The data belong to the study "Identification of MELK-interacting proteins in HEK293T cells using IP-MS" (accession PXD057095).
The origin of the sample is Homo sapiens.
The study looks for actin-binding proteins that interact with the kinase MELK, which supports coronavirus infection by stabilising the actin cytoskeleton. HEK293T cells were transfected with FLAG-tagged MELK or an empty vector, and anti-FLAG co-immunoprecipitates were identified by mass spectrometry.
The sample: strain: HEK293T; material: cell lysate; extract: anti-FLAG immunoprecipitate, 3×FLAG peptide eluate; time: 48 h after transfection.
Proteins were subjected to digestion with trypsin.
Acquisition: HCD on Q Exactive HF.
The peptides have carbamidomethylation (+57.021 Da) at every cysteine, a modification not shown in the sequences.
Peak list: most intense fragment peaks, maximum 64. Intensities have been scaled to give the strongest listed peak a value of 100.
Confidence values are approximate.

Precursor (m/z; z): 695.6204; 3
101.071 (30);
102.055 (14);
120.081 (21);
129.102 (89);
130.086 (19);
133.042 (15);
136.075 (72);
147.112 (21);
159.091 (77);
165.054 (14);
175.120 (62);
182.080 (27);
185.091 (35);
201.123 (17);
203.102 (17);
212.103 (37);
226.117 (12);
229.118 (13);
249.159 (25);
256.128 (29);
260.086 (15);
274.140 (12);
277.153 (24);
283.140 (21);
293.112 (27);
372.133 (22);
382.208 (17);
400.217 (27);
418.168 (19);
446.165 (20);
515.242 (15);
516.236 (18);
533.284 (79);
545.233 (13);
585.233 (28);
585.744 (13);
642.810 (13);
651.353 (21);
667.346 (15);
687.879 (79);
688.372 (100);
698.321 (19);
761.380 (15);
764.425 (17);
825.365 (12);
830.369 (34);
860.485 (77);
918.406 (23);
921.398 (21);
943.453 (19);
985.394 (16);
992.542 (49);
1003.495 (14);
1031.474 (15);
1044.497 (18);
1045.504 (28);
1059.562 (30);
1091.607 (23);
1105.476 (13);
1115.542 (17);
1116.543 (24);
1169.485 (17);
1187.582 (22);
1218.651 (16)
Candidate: SGDWVCPNPSCGNM[Oxidation]NFAR (very likely)
Mods: oxidation on M14; Formula: C85H125N27O29S3; Monoisotopic mass: 2083.8299 Da; Precursor mass error: +4.6 ppm; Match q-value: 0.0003; Source protein: TATA-binding protein-associated factor 2N (TAF15, Q92804); Location: 355-372
Labelled peaks:
159.091 → imm(W)
175.120 → y1
120.081 → imm(F)
921.398 → y8-CH4SO
446.165 → b4
418.168 → a4
1169.485 → y10
985.394 → y8
133.042 → imm(C(cam))
260.086 → b3
1105.476 → y10-CH4SO
545.233 → b5
825.365 → y7